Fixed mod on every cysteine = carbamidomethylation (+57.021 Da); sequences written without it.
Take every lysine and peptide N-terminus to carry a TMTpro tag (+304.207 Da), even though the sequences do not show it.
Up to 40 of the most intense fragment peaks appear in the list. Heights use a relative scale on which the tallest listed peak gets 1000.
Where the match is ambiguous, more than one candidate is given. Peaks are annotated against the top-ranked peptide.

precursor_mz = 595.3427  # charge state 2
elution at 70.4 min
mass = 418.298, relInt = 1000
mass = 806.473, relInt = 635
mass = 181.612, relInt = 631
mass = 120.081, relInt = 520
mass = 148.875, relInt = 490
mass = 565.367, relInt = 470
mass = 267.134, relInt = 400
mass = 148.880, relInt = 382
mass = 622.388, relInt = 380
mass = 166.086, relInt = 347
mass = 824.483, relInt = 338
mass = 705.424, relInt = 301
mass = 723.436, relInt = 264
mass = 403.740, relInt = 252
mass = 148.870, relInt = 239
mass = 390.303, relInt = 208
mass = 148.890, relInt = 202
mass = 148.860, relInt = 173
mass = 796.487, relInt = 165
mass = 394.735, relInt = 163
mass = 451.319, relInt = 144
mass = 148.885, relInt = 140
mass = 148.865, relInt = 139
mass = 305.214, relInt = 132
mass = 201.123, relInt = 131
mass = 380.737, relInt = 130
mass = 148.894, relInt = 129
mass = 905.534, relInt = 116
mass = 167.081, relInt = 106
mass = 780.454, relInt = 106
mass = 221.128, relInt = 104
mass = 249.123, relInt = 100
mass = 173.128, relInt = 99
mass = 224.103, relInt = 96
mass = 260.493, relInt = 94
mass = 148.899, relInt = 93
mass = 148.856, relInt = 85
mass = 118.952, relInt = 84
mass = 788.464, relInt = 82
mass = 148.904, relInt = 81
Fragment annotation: y1 at 166.086 | y2 at 267.134 | b1 at 418.298 | b2 at 565.367 | b3 at 622.388 | b4 at 723.436 | b5 at 824.483 | y2-H2O at 249.123 | b4-H2O at 705.424 | b5-H2O at 806.473 | b6-H2O at 905.534 | a1 at 390.303 | a5 at 796.487 | internal TV-CO at 173.128 | internal TV at 201.123 | imm. F at 120.081 | tag ion at 305.214
Interpretation: LFGTTVTF
Chance of being right: 99%
Elemental formula: C51[13C]7H89N9[15N]2O15
Calculated mass: 1188.6715 Da
Explained intensity: 58%
Backbone bonds with an ion: 7 of 7
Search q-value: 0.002
Protein: V-type proton ATPase subunit S1 (ATP6AP1, Q15904)
Organism: Homo sapiens
Neutral mass: 1188.671 Da

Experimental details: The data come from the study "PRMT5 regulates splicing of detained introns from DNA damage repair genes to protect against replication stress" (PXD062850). Species sampled: Homo sapiens. Sample details: material: Merkel cell carcinoma cells. The protein sample was treated with trypsin for digestion. Instrument = Orbitrap Eclipse; fragmentation = HCD.